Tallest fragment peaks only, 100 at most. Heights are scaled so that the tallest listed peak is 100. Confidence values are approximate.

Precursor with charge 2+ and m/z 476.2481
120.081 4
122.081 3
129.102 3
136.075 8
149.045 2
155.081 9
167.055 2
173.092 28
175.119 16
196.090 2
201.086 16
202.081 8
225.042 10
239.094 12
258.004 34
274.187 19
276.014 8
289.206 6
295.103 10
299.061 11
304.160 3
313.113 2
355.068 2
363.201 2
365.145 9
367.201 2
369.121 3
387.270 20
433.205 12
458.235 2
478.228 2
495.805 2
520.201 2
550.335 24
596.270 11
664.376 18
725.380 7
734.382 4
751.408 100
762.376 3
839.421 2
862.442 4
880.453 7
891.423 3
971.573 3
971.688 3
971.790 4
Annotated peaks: 175.119 (y1), 274.187 (y2), 387.270 (y3), 550.335 (y4), 664.376 (y5), 751.408 (y6), 880.453 (y7), 201.086 (b2), 734.382 (y6-NH3), 367.201 (y6-H2O(2+)), 862.442 (y7-H2O), 173.092 (a2), 202.081 (int. SN), 365.145 (int. SNY), 478.228 (int. SNYI), 136.075 (imm Y)
Best candidate: AESNYIVR
Posterior probability: 99%
Also possible: -
PTMs: none | Monoisotopic mass: 950.4821 Da | Precursor mass error: -0.5 ppm | Intensity explained: 61% | Cleavages seen: 7 of 7 | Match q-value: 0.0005 | Protein match: Transmembrane protein (SS50377_17686, V6LDV5) | Location: 358-365 | Species: Spironucleus salmonicida

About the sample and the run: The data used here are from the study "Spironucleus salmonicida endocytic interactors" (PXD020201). Sample from Spironucleus salmonicida. Native anti-HA co-immunoprecipitation from wild-type and HA-CHC transgenic S. salmonicida trophozoites without cross-linking; SDS-PAGE, Instant blue staining, in-gel trypsin digestion; label-free LC-MS/MS on Orbitrap Fusion Lumos; Scaffold spectral-count filtering. Recorded for this sample: extract: native anti-HA co-immunoprecipitation eluate. Digestion enzyme: trypsin. MS used: Orbitrap Fusion Lumos.